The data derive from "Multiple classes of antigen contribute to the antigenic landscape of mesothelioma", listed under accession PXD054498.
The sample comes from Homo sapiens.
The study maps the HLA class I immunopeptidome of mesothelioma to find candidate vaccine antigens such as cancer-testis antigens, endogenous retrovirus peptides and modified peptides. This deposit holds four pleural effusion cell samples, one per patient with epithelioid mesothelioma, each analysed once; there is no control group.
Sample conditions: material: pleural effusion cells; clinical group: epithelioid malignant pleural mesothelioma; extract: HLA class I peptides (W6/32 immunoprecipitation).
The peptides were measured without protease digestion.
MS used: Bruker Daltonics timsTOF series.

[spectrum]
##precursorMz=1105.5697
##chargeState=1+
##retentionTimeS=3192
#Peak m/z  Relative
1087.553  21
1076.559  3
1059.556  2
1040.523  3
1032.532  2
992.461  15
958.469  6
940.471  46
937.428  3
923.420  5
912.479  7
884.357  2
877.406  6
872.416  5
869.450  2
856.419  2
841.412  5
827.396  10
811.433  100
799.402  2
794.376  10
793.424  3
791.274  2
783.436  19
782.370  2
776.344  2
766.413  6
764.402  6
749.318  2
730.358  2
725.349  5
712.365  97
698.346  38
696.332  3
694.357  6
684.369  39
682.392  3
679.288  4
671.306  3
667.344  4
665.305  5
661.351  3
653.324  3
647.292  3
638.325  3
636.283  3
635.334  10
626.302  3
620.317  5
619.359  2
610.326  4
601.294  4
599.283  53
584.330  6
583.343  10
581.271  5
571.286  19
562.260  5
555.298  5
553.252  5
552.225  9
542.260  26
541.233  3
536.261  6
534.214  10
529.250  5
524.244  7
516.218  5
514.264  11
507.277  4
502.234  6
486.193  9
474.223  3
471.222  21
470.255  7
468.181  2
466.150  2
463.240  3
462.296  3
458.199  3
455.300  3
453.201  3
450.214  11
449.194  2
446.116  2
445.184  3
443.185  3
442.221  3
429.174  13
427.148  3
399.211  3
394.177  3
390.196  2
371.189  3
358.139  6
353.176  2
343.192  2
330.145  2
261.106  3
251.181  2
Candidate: LPMEAGLVEF
Probability correct: 90%
Modifications: none | Share of listed intensity explained: 62% | Bonds covered: 7 of 9 | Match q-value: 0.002 | Taxon: Homo sapiens
Ion assignments: 507.28 is y4; 635.33 is y6; 992.46 is y9; 471.22 is b4; 542.26 is b5; 599.28 is b6; 712.37 is b7; 811.43 is b8; 940.47 is b9; 877.41 is y8-H2O; 524.24 is b5-H2O; 581.27 is b6-H2O; 694.36 is b7-H2O; 793.42 is b8-H2O; 514.26 is a5; 571.29 is a6; 684.37 is a7; 783.44 is a8; 912.48 is a9; 1087.55 is precursor-H2O; 358.14 is int PME; 371.19 is int EAGL; 429.17 is int PMEA; 486.19 is int PMEAG